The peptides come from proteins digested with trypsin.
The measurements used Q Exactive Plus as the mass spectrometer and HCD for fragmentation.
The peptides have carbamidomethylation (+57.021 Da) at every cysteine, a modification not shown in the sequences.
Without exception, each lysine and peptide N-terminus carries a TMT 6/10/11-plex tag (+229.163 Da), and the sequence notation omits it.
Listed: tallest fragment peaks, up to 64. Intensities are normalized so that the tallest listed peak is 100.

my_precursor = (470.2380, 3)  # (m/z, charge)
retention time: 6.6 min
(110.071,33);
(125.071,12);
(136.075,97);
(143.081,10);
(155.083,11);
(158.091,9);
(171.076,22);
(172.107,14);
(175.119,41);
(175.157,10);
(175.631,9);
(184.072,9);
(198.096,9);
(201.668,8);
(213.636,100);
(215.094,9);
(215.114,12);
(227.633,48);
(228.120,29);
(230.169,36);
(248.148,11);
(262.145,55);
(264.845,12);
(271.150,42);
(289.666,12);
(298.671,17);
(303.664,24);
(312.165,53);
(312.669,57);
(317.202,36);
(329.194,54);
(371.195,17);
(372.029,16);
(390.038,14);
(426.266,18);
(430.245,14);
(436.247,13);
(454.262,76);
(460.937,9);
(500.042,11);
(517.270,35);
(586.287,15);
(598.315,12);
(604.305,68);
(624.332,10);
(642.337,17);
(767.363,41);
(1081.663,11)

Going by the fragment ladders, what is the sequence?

In neutral form, the 3+ precursor at m/z 470.2380 has a mass of 1407.692 Da.

We read the y series from the C-terminus, starting from water plus a proton (19.018):
y1 175.119: +156.101 = R
y3 329.194: +154.075 = a gap consistent with G + P
y4 430.245: +101.051 = T
y5 517.270: +87.025 = S
y6 604.305: +87.035 = S
y7 767.363: +163.058 = Y
What remains between the final y ion and the whole peptide (MH+)? 641.34 = a gap of unknown composition

b series, read from the N-terminus, beginning at a proton (1.007):
b1 317.202: +316.195 = S with the terminal +229.16
b2 454.262: +137.060 = H
b4 642.337: +188.075 = a gap consistent with G + M, or S + T

From these steps alone: SH<gap 188.075>YSST<gap 154.075>R.

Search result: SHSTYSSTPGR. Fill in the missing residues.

ST accounts for the 188.075 gap (calc. 188.080).
PG accounts for the 154.075 gap (calc. 154.074).
Whole peptide: calculated 1407.695 Da, measured 1407.692.

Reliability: near certain, 99%
Peak labels: Imm-H (110.071), Imm-Y (136.075), internal-PG (155.083), y(1)-NH3 (158.091), y(1) (175.119), y(2)-NH3 (215.114), b(2)++ (227.633), tag ion (230.169), b(3)-H2O++ (262.145), b(3)++ (271.150), y(3)-NH3 (312.165), b(4)-H2O++ (312.669), b(1) (317.202), y(3) (329.194), a(2) (426.266), y(4) (430.245), b(2)-H2O (436.247), b(2) (454.262), y(5) (517.270), y(6)-H2O (586.287), y(6) (604.305), b(4)-H2O (624.332), b(4) (642.337), y(7) (767.363)